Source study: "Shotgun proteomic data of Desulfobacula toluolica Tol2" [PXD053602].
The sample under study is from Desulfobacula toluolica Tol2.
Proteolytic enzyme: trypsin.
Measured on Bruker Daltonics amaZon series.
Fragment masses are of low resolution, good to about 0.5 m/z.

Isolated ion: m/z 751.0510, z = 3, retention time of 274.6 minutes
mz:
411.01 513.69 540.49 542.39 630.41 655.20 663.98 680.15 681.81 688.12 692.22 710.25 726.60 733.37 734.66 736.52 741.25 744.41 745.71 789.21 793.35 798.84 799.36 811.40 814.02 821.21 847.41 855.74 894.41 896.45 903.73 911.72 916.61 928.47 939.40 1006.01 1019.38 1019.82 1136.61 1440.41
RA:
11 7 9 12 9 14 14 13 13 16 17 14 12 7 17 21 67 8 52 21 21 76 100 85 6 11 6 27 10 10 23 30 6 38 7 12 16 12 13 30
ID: DVDVLIVGGGMAAC(cam)GTAFEIKK, probability 0.90
Formula: C98H163N25O31S2
Error: -3.4 ppm
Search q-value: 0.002
Source protein: AprA: adenylylsulfate reductase, alpha subunit (aprA, K0ND09)
Residues: 23-44
Protein's organism: Desulfobacula toluolica
Observed mass: 2250.131 Da
Assignments: 411.01 -> b4-H2O, 542.39 -> b5, 655.20 -> b6, 663.98 -> y12++, 692.22 -> y13++, 793.35 -> b8-H2O, 799.36 -> y16++, 811.40 -> b8, 855.74 -> y17++, 911.72 -> y18++, 1019.38 -> y20++, 1440.41 -> y14